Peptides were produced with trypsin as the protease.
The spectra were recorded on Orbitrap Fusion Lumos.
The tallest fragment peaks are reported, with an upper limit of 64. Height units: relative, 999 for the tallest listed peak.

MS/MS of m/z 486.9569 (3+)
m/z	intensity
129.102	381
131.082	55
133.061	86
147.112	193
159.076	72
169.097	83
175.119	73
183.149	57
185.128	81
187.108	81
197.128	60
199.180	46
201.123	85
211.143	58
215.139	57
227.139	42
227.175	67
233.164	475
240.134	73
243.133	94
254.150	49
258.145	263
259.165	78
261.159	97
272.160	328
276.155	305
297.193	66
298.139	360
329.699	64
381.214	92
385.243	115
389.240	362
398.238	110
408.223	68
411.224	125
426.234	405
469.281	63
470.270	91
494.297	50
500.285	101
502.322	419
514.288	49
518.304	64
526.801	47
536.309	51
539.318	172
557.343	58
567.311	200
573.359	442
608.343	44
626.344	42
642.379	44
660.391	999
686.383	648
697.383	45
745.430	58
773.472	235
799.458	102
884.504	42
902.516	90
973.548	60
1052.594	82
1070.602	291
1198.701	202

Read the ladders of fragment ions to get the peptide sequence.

Precursor m/z = 486.9569, charge = 3+, neutral mass = 1457.849 Da.

y series, reading in from the C-terminus, initial value water plus a proton (19.018):
y1 147.112: +128.094 = K
y2 276.155: +129.043 = E
y3 389.240: +113.085 = L/I
y4 502.322: +113.082 = L/I
y5 573.359: +71.037 = A
y6 660.391: +87.032 = S
y7 773.472: +113.081 = L/I
y8 902.516: +129.044 = E
y9 973.548: +71.032 = A
y10 1070.602: +97.054 = P
y11 1198.701: +128.099 = K
Last y ion to MH+: 260.16 = maybe F + L/I; order not shown

The b-ion series, read from the N-terminus, with a start of 1.007 (one proton):
b2 261.159: +260.152 = maybe F + L/I; order not shown
b? 557.343: +296.184 = a gap of unknown composition
b? 686.383: +129.040 = E

The steps fix <gap 260.152>KPAELSALLEK, where a mass stands for residues that they leave open. L is written for L/I.

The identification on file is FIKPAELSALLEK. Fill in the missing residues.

The gap of 260.152 is FI, calculated 260.152.
Whole peptide: calculated 1457.849 Da, measured 1457.849.

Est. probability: 99%
Annotated peaks: y1-H2O (129.10), internal SA-CO (131.08), y1 (147.11), internal SA (159.08), internal PA (169.10), internal AL (185.13), internal LL-CO (199.18), internal LS (201.12), internal EL-CO (215.14), internal LL (227.18), a2 (233.16), internal EL (243.13), internal LSA-H2O (254.15), y2-H2O (258.15), b2 (261.16), internal LSA (272.16), y2 (276.16), internal KPA (297.19), internal PAE (298.14), internal LSAL (385.24), y3 (389.24), internal PAEL (411.22), internal KPAE (426.23), b4-NH3 (469.28), b9-H2O++ (470.27), y4 (502.32), b5 (557.34), y5 (573.36), y6-H2O (642.38), y6 (660.39), b6 (686.38), y7 (773.47), y8-H2O (884.50), y8 (902.52), y9 (973.55), y10 (1070.60), y11 (1198.70)